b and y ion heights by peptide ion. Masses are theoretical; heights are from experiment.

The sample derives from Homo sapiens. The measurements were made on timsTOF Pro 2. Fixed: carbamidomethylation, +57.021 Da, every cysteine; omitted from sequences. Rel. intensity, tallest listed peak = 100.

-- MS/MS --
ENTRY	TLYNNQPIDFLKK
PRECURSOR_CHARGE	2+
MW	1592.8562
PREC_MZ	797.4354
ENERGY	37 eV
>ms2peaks
(275.208,27) "y(2)"
(378.202,69) "b(3)"
(388.292,30) "y(3)"
(492.245,48) "b(4)"
(535.360,100) "y(4)"
(606.288,34) "b(5)"
(650.387,69) "y(5)"
(734.347,37) "b(6)"
(763.471,45) "y(6)"
(831.400,69) "b(7)"
(860.524,58) "y(7)"
(944.484,45) "b(8)"
(988.583,38) "y(8)"
(1059.510,32) "b(9)"
(1102.625,41) "y(9)"
(1216.668,43) "y(10)"
(1379.732,5) "y(11)"

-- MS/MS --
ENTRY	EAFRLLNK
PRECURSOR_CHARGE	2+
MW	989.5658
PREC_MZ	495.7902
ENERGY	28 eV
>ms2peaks
(261.156,35) "y(2)"
(348.155,21) "b(3)"
(374.240,32) "y(3)"
(487.324,20) "y(4)"
(504.257,29) "b(4)"
(617.341,37) "b(5)"
(643.425,27) "y(5)"
(730.425,100) "b(6)"
(790.493,28) "y(6)"
(844.468,59) "b(7)"
(861.531,23) "y(7)"

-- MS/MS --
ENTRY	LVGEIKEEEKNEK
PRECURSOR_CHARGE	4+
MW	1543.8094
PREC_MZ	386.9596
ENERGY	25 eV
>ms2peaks
(324.172,63) "y(5)++"
(390.198,45) "y(3)"
(517.262,41) "y(8)++"
(518.293,61) "y(4)"
(573.804,79) "y(9)++"
(638.325,42) "y(10)++"
(647.336,24) "y(5)"
(666.836,100) "y(11)++"
(716.370,41) "y(12)++"
(776.378,95) "y(6)"
(905.421,65) "y(7)"
(1033.516,35) "y(8)"

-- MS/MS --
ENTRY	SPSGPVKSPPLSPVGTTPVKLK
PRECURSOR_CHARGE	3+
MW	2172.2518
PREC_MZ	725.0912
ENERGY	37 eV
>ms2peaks
(272.124,34) "b(3)"
(388.292,22) "y(3)"
(419.227,23) "b(9)++"
(422.269,13) "y(8)++"
(426.198,33) "b(5)"
(467.753,26) "b(10)++"
(520.329,100) "y(10)++"
(524.295,46) "b(11)++"
(525.267,29) "b(6)"
(563.845,38) "y(11)++"
(567.811,29) "b(12)++"
(584.413,22) "y(5)"
(616.338,52) "b(13)++"
(653.362,17) "b(7)"
(665.872,26) "b(14)++"
(668.914,29) "y(13)++"
(685.461,14) "y(6)"
(717.440,19) "y(14)++"
(740.394,25) "b(8)"
(786.508,25) "y(7)"
(795.430,16) "b(17)++"
(837.446,8) "b(9)"
(843.530,54) "y(8)"
(893.491,3) "b(19)++"
(923.064,28) "y(18)++"
(934.499,16) "b(10)"
(942.598,32) "y(9)"
(951.575,31) "y(19)++"
(995.091,26) "y(20)++"
(1039.651,39) "y(10)"
(1043.617,17) "y(21)++"
(1047.583,18) "b(11)"
(1126.683,27) "y(11)"
(1134.615,37) "b(12)"
(1336.820,16) "y(13)"

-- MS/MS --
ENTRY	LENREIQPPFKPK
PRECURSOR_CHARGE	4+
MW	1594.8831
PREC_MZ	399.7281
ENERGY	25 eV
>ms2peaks
(244.166,65) "y(2)"
(357.221,85) "y(6)++"
(372.261,55) "y(3)"
(442.235,48) "b(7)++"
(513.278,34) "b(4)"
(519.329,35) "y(4)"
(616.382,100) "y(5)"
(642.321,43) "b(5)"
(713.434,28) "y(6)"
(755.405,37) "b(6)"

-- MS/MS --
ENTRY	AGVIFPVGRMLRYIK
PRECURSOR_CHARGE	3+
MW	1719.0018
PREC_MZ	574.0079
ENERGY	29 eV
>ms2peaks
(228.134,15) "b(3)"
(341.218,12) "b(4)"
(412.247,14) "y(6)++"
(488.287,17) "b(5)"
(518.808,21) "y(8)++"
(568.342,17) "y(9)++"
(585.340,3) "b(6)"
(616.868,52) "y(10)++"
(690.403,67) "y(11)++"
(741.429,11) "b(8)"
(746.945,100) "y(12)++"
(796.479,15) "y(13)++"
(823.486,7) "y(6)"
(824.990,19) "y(14)++"

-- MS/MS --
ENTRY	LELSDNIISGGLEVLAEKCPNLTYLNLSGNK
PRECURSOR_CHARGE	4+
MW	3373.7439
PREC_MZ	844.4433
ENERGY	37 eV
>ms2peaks
(261.156,45) "y(2)"
(318.177,60) "y(3)"
(405.209,50) "y(4)"
(505.269,77) "y(9)++"
(518.293,53) "y(5)"
(561.811,62) "y(10)++"
(632.336,38) "y(6)"
(667.359,60) "y(12)++"
(672.320,42) "b(6)"
(745.420,49) "y(7)"
(747.375,62) "y(13)++"
(785.404,84) "b(7)"
(811.422,40) "y(14)++"
(875.943,67) "y(15)++"
(898.488,43) "b(8)"
(908.484,100) "y(8)"
(911.462,84) "y(16)++"
(968.004,40) "y(17)++"
(985.520,70) "b(9)"
(1009.531,45) "y(9)"
(1017.538,88) "y(18)++"
(1021.527,28) "b(19)++"
(1042.542,20) "b(10)"
(1082.059,49) "y(19)++"
(1099.563,42) "b(11)"
(1122.615,55) "y(10)"
(1127.075,48) "b(21)++"
(1138.601,41) "y(20)++"
(1167.112,47) "y(21)++"
(1183.617,74) "b(22)++"
(1195.623,52) "y(22)++"
(1234.141,50) "b(23)++"
(1236.658,18) "y(11)"
(1239.139,62) "y(23)++"
(1295.681,33) "y(24)++"
(1341.690,37) "b(13)"

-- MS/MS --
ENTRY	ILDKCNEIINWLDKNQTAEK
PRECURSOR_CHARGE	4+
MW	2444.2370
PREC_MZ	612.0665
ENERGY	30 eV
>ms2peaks
(437.210,69) "b(7)++"
(448.240,61) "y(4)"
(523.777,100) "y(9)++"
(550.294,78) "b(9)++"
(576.299,55) "y(5)"
(616.817,73) "y(10)++"
(630.328,51) "b(5)"
(673.839,79) "y(11)++"
(690.342,36) "y(6)"
(730.381,72) "y(12)++"
(744.371,31) "b(6)"
(786.923,56) "y(13)++"
(818.437,83) "y(7)"
(873.413,97) "b(7)"
(908.465,67) "y(15)++"
(933.464,39) "y(8)"
(986.498,6) "b(8)"
(988.481,16) "y(16)++"
(1046.548,18) "y(9)"
(1346.670,49) "y(11)"

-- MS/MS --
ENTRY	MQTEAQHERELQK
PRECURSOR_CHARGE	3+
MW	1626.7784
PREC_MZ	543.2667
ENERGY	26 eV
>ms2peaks
(260.106,20) "b(2)"
(470.254,34) "y(7)++"
(490.197,16) "b(4)"
(569.802,32) "y(9)++"
(634.323,18) "y(10)++"
(673.399,23) "y(5)"
(684.847,100) "y(11)++"
(741.344,26) "b(12)++"
(748.876,35) "y(12)++"
(939.501,23) "y(7)"